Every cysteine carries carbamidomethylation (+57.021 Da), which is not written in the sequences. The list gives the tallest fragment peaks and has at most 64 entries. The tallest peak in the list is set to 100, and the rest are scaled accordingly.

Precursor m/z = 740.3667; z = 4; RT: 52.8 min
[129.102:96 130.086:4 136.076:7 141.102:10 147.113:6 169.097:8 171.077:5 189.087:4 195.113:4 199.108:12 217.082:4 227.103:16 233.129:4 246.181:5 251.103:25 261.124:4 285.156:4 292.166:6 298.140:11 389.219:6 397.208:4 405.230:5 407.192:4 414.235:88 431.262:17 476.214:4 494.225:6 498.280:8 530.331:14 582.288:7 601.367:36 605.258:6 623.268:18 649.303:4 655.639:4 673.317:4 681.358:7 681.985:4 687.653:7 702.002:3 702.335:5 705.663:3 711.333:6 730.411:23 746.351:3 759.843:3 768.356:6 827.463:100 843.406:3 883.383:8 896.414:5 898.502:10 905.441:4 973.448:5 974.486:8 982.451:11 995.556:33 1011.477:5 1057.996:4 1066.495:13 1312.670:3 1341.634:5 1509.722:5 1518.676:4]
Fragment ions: y1 +K = 147.113; y2 +V = 246.181; y4 +GQ = 431.262; y5 +V = 530.331; y6 +A = 601.367; y7 +E = 730.411; y8 +P = 827.463; y8^2 = 414.235; y9 +A = 898.502; y10 +P = 995.556; y10^2 = 498.280; y13 +STE = 1312.670; y19^2 = 974.486; b3 +DYK = 407.192; b4 +S = 494.225; b5 +E = 623.268; b7 +PY = 883.383; b8 +K = 1011.477; b13 = 1518.676; b13^2 = 759.843; b17^2 = 982.451; b18^3 +P = 687.653; b19^2 +A = 1066.495; b19^3 = 711.333; b23^3 = 843.406; y1-18 = 129.102; y1-17 = 130.086; y8-18^2 = 405.230; b4-18 = 476.214; b5-18 = 605.258; b17-18^2 = 973.448; a2 = 251.103; int. PA-28 = 141.102; int. PA = 169.097; int. ST-18 = 171.077; int. ST = 189.087; int. EP-28 = 199.108; int. SE = 217.082; int. EP = 227.103; int. PY-28 = 233.129; int. PY = 261.124; int. VGQ = 285.156; int. YK = 292.166; int. EPA = 298.140; int. PYK = 389.219; int. PEAV = 397.208; int. PEAVGQ = 582.288; Y immonium = 136.076
Proposed peptide: DYKSEPYKSESGFKSTEPAPEAVGQVK
Conf.: 99%
Other possibilities: none found
Mods: none
Molecular formula: C131H200N32O46
Share of listed intensity explained: 91%
Cleavages seen: 16 of 26
Protein's organism: Trichoplusia ni
Observed mass: 2957.438 Da

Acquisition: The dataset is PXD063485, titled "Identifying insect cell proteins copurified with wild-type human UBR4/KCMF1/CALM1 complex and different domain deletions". Taxonomy: Trichoplusia ni. Experimental condition: strain: High Five cells; material: purified recombinant human UBR4/KCMF1/CALM1 complex with copurified insect proteins; extract: HisTrap affinity and size-exclusion purification. Cleaved with Asp-N. Acquisition details: instrument Orbitrap Exploris 480, fragmentation HCD.